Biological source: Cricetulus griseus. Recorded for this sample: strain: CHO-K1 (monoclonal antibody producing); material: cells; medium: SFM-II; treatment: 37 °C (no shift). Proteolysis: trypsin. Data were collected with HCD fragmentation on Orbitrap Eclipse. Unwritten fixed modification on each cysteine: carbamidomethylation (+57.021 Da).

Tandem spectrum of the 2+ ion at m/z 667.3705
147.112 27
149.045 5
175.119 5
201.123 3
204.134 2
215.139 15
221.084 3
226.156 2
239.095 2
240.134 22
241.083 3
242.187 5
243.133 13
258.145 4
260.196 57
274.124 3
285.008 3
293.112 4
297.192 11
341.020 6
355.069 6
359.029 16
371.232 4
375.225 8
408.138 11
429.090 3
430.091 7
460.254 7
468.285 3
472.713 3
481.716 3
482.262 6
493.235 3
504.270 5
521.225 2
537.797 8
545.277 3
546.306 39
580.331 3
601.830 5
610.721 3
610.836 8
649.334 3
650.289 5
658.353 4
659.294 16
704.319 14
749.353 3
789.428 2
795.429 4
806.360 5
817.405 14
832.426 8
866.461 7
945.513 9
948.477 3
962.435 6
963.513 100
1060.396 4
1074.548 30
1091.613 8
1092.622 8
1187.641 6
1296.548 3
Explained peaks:
y8	963.513
y2	260.196
y9(2+)	546.306
b9	1074.548
y1	147.112
int(EK-H2O)	240.134
a2	215.139
b2	243.133
int(KPA)	297.192
int(YED)	408.138
y8-H2O	945.513
y9 13C	1092.622
y9	1091.613
y9-NH3(2+)	537.797
y3	375.225
y10(2+)	610.836
y7	866.461
int(PAKY)	460.254
y8(2+)	482.262
b10	1187.641
y4	504.270
y2-H2O	242.187
y10-H2O(2+)	601.830
y6	795.429
int(EK)	258.145
int(YE)	293.112
b3	371.232
b4	468.285
int(YEDI)	521.225
int(KP)	226.156
Call: LEKPAKYEDIK (0.99)
PTMs: none | Elemental formula: C61H100N14O19 | Calculated monoisotopic mass: 1332.7289 Da | Precursor mass error: -1.9 ppm | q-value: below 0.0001 | Neutral mass: 1332.726 Da